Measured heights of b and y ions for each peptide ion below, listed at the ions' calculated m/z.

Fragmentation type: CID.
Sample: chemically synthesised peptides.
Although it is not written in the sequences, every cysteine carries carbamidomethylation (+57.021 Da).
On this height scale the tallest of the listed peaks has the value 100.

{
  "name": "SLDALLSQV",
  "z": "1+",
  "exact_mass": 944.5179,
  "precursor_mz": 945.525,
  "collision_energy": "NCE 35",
  "msms": {"316.150": [3, "b3"], "333.177": [2, "y3"], "387.187": [4, "b4"], "446.261": [11, "y4"], "500.271": [22, "b5"], "559.345": [6, "y5"], "613.356": [69, "b6"], "630.382": [6, "y6"], "700.388": [52, "b7"], "745.409": [4, "y7"], "828.446": [100, "b8"]}
}

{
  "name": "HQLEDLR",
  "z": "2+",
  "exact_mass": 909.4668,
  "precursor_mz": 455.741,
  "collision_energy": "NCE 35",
  "msms": {"175.119": [2, "y1"], "266.125": [8, "b2"], "288.203": [100, "y2"], "379.209": [2, "b3"], "387.211": [1, "y6++"], "403.230": [2, "y3"], "508.251": [1, "b4"], "532.273": [2, "y4"], "623.278": [87, "b5"], "645.357": [19, "y5"], "773.415": [10, "y6"]}
}

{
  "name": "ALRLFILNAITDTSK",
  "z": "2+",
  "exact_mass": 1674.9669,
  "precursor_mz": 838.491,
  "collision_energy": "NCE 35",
  "msms": {"335.193": [36, "y3"], "341.230": [9, "b3"], "414.279": [2, "b7++"], "450.219": [18, "y4"], "454.314": [7, "b4"], "471.300": [7, "b8++"], "481.761": [7, "y9++"], "506.819": [11, "b9++"], "538.303": [2, "y10++"], "551.267": [52, "y5"], "563.361": [2, "b10++"], "601.382": [18, "b5"], "611.838": [7, "y11++"], "613.885": [5, "b11++"], "664.351": [25, "y6"], "668.380": [7, "y12++"], "671.398": [5, "b12++"], "714.466": [39, "b6"], "721.922": [11, "b13++"], "735.388": [27, "y7"], "746.430": [11, "y13++"], "765.438": [14, "b14++"], "802.972": [20, "y14++"], "827.550": [41, "b7"], "849.431": [14, "y8"], "941.593": [32, "b8"], "962.515": [30, "y9"], "1012.630": [55, "b9"], "1075.599": [14, "y10"], "1125.714": [91, "b10"], "1222.668": [9, "y11"], "1226.762": [30, "b11"], "1335.752": [14, "y12"], "1341.789": [100, "b12"], "1442.837": [23, "b13"], "1529.869": [20, "b14"]}
}

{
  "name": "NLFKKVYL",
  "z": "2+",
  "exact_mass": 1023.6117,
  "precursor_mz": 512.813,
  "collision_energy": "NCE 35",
  "msms": {"228.134": [23, "b2"], "295.165": [35, "y2"], "316.200": [1, "b5++"], "375.203": [23, "b3"], "394.234": [1, "y3"], "399.250": [29, "y6++"], "447.266": [16, "b7++"], "455.792": [23, "y7++"], "503.298": [9, "b4"], "522.329": [14, "y4"], "631.393": [10, "b5"], "650.424": [42, "y5"], "730.461": [30, "b6"], "797.492": [100, "y6"], "893.524": [6, "b7"]}
}

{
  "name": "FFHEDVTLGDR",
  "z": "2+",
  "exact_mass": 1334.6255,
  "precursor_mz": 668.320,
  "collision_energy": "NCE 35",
  "msms": {"347.167": [4, "y3"], "432.203": [11, "b3"], "460.251": [3, "y4"], "521.252": [100, "y9++"], "561.299": [17, "y5"], "594.786": [9, "y10++"], "660.367": [12, "y6"], "676.273": [3, "b5"], "775.394": [27, "y7"], "876.389": [2, "b7"], "904.437": [28, "y8"], "989.473": [3, "b8"], "1041.496": [10, "y9"], "1161.521": [3, "b10"]}
}

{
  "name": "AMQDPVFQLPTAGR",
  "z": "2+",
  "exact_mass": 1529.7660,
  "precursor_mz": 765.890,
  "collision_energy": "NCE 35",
  "msms": {"232.140": [2, "y2"], "303.178": [3, "y3"], "331.143": [7, "b3"], "404.225": [2, "y4"], "446.170": [22, "b4"], "494.782": [2, "y9++"], "501.278": [100, "y5"], "543.223": [18, "b5"], "600.822": [7, "y11++"], "614.362": [46, "y6"], "642.292": [23, "b6"], "664.852": [38, "y12++"], "730.372": [8, "y13++"], "742.421": [31, "y7"], "789.360": [17, "b7"], "889.489": [41, "y8"], "917.419": [36, "b8"], "988.557": [10, "y9"], "1030.503": [70, "b9"], "1085.610": [79, "y10"], "1127.555": [3, "b10"], "1200.637": [28, "y11"], "1228.603": [5, "b11"], "1299.640": [13, "b12"], "1328.696": [2, "y12"], "1356.662": [5, "b13"]}
}

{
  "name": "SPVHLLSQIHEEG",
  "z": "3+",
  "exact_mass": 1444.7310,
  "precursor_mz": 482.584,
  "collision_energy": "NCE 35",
  "msms": {"185.092": [10, "b2"], "205.082": [3, "y2"], "211.113": [7, "b4++"], "267.655": [8, "b5++"], "284.160": [4, "b3"], "292.637": [5, "y5++"], "324.197": [49, "b6++"], "334.124": [7, "y3"], "356.667": [10, "y6++"], "367.713": [25, "b7++"], "400.183": [45, "y7++"], "421.219": [14, "b4"], "431.743": [49, "b8++"], "456.725": [14, "y8++"], "471.183": [82, "y4"], "488.285": [3, "b9++"], "513.267": [8, "y9++"], "534.303": [23, "b5"], "556.814": [22, "b10++"], "581.796": [19, "y10++"], "584.267": [52, "y5"], "621.336": [23, "b11++"], "631.330": [62, "y11++"], "647.388": [30, "b6"], "679.857": [18, "y12++"], "685.857": [100, "b12++"], "712.326": [22, "y6"], "734.420": [8, "b7"], "799.358": [63, "y7"], "862.478": [5, "b8"], "912.442": [4, "y8"], "975.562": [3, "b9"], "1025.526": [1, "y9"]}
}